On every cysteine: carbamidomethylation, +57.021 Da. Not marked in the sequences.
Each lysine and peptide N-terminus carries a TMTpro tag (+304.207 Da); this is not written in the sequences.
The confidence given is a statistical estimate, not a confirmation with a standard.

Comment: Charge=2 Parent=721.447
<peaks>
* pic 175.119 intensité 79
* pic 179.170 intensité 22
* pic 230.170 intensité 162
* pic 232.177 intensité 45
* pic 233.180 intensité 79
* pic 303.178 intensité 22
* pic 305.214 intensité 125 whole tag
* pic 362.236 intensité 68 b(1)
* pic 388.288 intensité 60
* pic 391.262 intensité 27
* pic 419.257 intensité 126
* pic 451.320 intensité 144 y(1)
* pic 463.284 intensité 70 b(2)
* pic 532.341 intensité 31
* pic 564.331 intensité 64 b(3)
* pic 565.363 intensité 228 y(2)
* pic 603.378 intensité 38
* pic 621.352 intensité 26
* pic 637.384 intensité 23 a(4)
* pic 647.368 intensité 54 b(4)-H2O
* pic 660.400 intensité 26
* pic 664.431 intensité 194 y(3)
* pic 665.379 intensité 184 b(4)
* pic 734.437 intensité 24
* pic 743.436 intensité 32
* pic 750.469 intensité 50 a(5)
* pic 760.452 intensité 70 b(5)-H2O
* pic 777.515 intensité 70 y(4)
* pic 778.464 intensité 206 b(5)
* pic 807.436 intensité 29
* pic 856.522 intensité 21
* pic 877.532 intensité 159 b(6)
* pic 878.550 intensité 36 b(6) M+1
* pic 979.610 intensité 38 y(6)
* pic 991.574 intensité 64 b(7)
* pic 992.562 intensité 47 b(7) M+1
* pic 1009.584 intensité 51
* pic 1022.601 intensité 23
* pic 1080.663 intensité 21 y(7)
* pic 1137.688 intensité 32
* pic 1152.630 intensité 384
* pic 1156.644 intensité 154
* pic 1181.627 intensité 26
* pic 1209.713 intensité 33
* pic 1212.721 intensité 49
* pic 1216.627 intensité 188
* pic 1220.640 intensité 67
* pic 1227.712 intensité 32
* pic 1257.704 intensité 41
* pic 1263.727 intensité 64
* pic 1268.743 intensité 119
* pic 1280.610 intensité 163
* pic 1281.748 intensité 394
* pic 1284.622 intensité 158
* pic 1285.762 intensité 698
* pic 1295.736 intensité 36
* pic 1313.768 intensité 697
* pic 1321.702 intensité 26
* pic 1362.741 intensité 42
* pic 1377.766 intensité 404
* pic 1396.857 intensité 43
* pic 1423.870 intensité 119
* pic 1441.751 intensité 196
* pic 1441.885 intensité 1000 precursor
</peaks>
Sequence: GTTTIVNK [secure, 99%]
Elemental formula: C51[13C]14H114N12[15N]4O19; Calculated mass: 1440.8797 Da; Matched intensity: 36%; Bond coverage: 7 of 7; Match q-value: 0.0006; Protein: Tropomodulin-1 isoform X2 (TMOD1, A0A9F5JAH7); Protein positions: 151-158; Organism: Python bivittatus; Observed mass: 1440.879 Da

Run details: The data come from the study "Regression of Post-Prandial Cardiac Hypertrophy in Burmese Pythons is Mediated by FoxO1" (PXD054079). Source organism: Python bivittatus. The study asks how post-prandial cardiac hypertrophy in Burmese pythons regresses during fasting after a meal. Python ventricular tissue from several feeding timepoints (2 pythons per timepoint, 2 preparations per ventricle) was profiled by TMT-based proteomics alongside transcriptomics, and FoxO1 function was tested in cultured cardiomyocytes treated with post-fed python plasma. Sample conditions: material: heart ventricle tissue; mixed: pooled feeding timepoints (TMT multiplex). The digesting enzyme was trypsin. Measured on Q Exactive HF-X. Multiply charged fragments may be listed at their singly charged m/z, since the data were charge-deconvoluted.